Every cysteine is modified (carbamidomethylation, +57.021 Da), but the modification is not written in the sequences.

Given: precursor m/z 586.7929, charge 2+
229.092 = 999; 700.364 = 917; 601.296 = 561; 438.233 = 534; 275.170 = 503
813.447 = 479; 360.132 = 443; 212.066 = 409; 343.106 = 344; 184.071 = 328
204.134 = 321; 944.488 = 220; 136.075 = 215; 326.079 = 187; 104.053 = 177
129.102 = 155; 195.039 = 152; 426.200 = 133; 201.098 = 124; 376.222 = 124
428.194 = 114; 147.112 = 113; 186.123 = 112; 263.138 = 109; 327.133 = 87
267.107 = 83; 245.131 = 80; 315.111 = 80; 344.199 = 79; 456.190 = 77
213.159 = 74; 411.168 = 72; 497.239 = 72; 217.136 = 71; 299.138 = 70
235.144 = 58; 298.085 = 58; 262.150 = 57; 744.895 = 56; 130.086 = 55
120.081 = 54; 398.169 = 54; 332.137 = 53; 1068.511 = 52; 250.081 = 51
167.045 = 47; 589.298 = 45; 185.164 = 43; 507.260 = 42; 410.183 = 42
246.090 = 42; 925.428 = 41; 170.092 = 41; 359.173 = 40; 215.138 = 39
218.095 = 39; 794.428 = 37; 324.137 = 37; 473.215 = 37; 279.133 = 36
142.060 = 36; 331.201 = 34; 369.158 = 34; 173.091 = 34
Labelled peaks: y1 +K (147.112), y2 +G (204.134), y3 +A (275.170), y4 +Y (438.233), y5 +Y (601.296), y6 +V (700.364), y7 +I (813.447), y8 +M (944.488), b2 +NN (229.092), b3 +M (360.132), b4 +I (473.215), y1-H2O (129.102), y1-NH3 (130.086), y2-H2O (186.123), b2-NH3 (212.066), b3-NH3 (343.106), b4-NH3 (456.190), a2 (201.098), a3 (332.137), int(IV-CO) (185.164), int(IV) (213.159), int(MI-CO) (217.136), int(NM-CO) (218.095), int(VY-CO) (235.144), int(MI) (245.131), int(NM) (246.090), int(VY) (263.138), int(YY-CO) (299.138), int(YY) (327.133), int(MIV) (344.199), int(NMI) (359.173), int(IVY) (376.222), int(YYA) (398.169), int(VYY) (426.200), int(VYYA) (497.239), int(MIVY) (507.260), immonium M (104.053), immonium Y (136.075)
Rank 1: NNMIVYYAGK
Match probability: 0.99
Modifications: none
Calculated mass: 1171.5696 Da
Matched intensity: 81%
Bonds covered: 8 of 9
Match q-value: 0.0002
Source protein: Uncharacterized protein LOC116287358 isoform X1 (LOC116287358, A0A6P8H366)
Precursor neutral mass: 1171.571 Da
Order not fixed by the main ion series: none

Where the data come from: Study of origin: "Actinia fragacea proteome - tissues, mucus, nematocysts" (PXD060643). Origin (species): Actinia fragacea. Sample details: material: nematocysts; extract: SDT buffer protein extract, trypsin digest. Cleaved with trypsin. The spectra were recorded on Q Exactive HF.